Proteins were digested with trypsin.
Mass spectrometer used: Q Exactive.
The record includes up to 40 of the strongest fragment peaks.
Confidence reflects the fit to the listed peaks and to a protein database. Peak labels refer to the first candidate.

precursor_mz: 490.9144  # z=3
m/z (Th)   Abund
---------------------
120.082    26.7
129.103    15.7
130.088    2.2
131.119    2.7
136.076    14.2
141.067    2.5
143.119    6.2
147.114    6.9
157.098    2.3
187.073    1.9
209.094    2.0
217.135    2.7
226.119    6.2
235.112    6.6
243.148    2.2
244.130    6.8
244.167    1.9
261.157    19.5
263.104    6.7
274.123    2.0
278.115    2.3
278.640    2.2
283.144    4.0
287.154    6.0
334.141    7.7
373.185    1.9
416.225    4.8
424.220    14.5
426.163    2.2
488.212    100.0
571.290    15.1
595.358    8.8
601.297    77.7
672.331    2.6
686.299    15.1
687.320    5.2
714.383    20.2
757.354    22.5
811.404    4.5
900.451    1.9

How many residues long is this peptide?
It contains 12 residues.

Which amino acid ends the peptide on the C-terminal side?
Lysine [K].

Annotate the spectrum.
- y1 +K, 147.114
- y2 +N, 261.157
- y3 +Y, 424.220
- y4 +F, 571.290
- y6 +AD, 757.354
- b3 +TRD, 373.185
- b4 +D, 488.212
- b5 +I, 601.297
- b6 +L, 714.383
- b8 +AD, 900.451
- y1-18, 129.103
- y1-17, 130.088
- y2-18, 243.148
- y2-17, 244.130
- AD internal, 187.073
- DF internal, 263.104
- YN internal, 278.115
- ADF internal, 334.141
- imm(F), 120.082
- imm(Y), 136.076

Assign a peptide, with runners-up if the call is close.
TRDDILADFYNK
Estimated confidence: 99%

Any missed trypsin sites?
It contains 1, located after R2.

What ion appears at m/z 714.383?
That's b6 at m/z 714.383, in other words the first 6 residues (TRDDIL), charge 1+.

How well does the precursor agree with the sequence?
The calculated m/z comes out at 490.9123, for an error of +4.3 ppm.